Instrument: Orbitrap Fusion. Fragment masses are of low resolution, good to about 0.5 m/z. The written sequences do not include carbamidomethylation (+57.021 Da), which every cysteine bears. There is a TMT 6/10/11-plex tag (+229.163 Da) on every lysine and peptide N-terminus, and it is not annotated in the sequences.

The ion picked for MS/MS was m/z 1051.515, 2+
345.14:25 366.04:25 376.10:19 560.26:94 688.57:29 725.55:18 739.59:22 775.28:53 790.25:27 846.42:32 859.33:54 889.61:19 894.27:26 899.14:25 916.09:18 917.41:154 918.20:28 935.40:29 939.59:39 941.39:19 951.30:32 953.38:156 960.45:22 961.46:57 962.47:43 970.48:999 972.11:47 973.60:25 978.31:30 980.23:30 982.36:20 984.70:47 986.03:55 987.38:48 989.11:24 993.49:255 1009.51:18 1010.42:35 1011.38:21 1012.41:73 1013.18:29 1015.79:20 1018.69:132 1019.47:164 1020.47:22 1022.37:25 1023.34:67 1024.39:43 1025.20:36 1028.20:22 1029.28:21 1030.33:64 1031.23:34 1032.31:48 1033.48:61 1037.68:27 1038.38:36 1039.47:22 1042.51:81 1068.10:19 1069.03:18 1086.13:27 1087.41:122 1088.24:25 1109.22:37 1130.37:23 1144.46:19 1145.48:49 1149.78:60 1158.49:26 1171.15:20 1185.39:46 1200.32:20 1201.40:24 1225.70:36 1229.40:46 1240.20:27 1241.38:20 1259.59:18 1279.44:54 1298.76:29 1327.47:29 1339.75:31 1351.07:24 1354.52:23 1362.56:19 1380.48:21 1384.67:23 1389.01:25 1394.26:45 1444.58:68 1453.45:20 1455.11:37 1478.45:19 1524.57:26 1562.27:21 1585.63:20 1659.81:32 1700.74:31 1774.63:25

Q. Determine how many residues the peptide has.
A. 15 amino acid residues.

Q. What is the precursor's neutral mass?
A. A neutral mass of 2101.015 Da follows from (m/z − 1.00728) × 2.

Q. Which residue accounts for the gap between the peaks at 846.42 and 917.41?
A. Observed difference: 70.99. Matching residue: alanine (A). Residue mass: 71.04.

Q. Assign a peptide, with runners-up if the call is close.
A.
  DM[Oxidation]QGLS[Phospho]LDAASQPSK (high, 99%)

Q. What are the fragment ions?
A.
ion	m/z
y7	917.41
b8-H3PO4	1087.41
y3	560.26
p-H2O^2	1042.51
b12-H3PO4	1444.58
b6-H3PO4	859.33
y5	775.28
y9	1145.48
b8	1185.39
b10-H3PO4	1229.40
y14-H3PO4	1659.81
y6	846.42
b10	1327.47
b5	790.25
b12-H2O	1524.57
b9-H3PO4	1158.49
b8-H3PO4 13C	1088.24
b1	345.14
y12-H3PO4	1384.67
y1	376.10

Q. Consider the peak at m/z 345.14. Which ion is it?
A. The m/z 345.14 peak is b1, meaning the first residue (D), charge 1+.